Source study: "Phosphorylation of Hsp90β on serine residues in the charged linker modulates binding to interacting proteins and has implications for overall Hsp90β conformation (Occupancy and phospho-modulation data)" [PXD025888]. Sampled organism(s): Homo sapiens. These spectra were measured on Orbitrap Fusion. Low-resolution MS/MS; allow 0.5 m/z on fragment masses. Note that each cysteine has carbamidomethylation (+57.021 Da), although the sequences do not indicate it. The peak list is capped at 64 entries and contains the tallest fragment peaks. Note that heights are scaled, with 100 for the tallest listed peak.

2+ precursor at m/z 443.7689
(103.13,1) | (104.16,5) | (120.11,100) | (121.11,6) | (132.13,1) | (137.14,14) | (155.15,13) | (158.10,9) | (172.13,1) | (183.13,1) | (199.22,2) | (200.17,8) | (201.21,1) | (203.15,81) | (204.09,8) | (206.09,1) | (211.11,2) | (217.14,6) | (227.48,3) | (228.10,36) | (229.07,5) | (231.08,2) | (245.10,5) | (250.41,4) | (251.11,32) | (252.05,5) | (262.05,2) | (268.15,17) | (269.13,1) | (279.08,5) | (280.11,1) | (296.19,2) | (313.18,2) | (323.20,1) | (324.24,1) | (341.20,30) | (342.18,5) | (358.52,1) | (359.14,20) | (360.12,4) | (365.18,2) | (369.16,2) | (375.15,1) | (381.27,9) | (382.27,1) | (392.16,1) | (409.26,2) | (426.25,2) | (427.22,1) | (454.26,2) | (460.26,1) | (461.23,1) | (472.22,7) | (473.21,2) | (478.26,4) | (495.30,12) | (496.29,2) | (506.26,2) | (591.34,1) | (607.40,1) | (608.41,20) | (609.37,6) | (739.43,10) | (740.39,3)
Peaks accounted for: 155.15 [y(1)+], 268.15 [y(2)+], 381.27 [y(3)+], 495.30 [y(4)+], 608.41 [y(5)+], 739.43 [y(6)+], 279.08 [b(2)+], 137.14 [y(1)-H2O+], 251.11 [a(2)+], 104.16 [imm(M)], 382.27 [y(3)+ M+1], 496.29 [y(4)+ M+1], 609.37 [y(5)+ M+1], 740.39 [y(6)+ M+1]
Shortlist:
1) FMINLLK(+8) (confidence 0.99)
Mods: a heavy SILAC label on K7
Chemical formula: C36[13C]6H71N7[15N]2O9S
Calculated monoisotopic mass: 885.5237 Da
Error: -0.6 ppm
Protein match: Protein VAC14 homolog (VAC14, Q08AM6)
Position in protein: 530-536